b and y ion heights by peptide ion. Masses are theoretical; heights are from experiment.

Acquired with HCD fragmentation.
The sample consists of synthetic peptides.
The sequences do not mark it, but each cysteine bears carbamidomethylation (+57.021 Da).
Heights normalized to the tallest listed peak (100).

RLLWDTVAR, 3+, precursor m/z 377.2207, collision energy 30
383.277|100 b3;
175.119|68 y1;
446.272|62 y4;
246.156|54 y2;
345.224|49 y3;
561.299|43 y5;
684.383|38 b5;
270.192|37 b2;
430.735|17 y7 2+;
785.430|3 b6

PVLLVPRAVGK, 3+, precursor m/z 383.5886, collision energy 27
627.394|100 y6;
476.819|75 y9 2+;
726.462|49 y7;
197.128|38 b2;
839.546|37 y8;
526.353|23 y10 2+;
420.277|22 y8 2+;
363.735|19 y7 2+;
314.200|16 y6 2+;
310.213|12 b3;
204.134|9 y2;
147.113|6 y1;
423.297|6 b4;
952.630|3 y9;
303.203|3 y3;
423.782|2 b8 2+;
530.341|2 y5;
501.827|2 b10 2+;
473.316|1 b9 2+

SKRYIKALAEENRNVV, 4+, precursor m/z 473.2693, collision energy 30
558.641|100 b14 3+;
558.981|87 y14 3+;
118.086|28 y1;
424.261|21 b7 2+;
837.968|19 y14 2+;
520.627|18 b13 3+;
591.664|18 b15 3+;
480.803|18 b8 2+;
837.458|15 b14 2+;
516.322|13 b9 2+;
601.342|10 y5;
388.742|10 b6 2+;
580.843|8 b10 2+;
730.384|5 y6;
648.383|4 b5;
776.478|4 b6;
217.155|4 y2;
487.299|3 y4;
645.364|3 b11 2+;
387.564|2 b10 3+;
780.436|2 b13 2+;
283.176|1 b7 3+;
372.235|1 b3;
365.696|1 y6 2+

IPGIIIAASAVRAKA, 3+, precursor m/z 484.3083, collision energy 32
268.166|100 b3;
844.500|69 y9;
620.890|60 y13 2+;
773.463|59 y8;
381.250|52 b4;
211.144|50 b2;
479.296|48 y10 2+;
535.838|48 y11 2+;
957.584|46 y10;
702.426|33 y7;
749.492|32 b8;
351.716|27 y7 2+

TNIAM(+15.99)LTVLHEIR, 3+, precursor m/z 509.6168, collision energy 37
216.098|100 b2;
867.505|73 y7;
667.389|72 y5;
554.305|61 y4;
766.457|48 y6;
980.589|44 y8;
288.203|42 y2;
417.246|24 y3;
175.119|21 y1;
277.656|16 y4 2+;
434.256|13 y7 2+;
564.316|9 y9 2+;
334.198|8 y5 2+;
599.834|8 y10 2+;
490.798|7 y8 2+;
329.182|7 b3;
383.732|6 y6 2+;
400.219|3 b4;
555.802|2 b10 2+;
1127.624|2 y9;
1198.661|2 y10;
547.254|1 b5;
660.339|1 b6;
656.376|1 y11 2+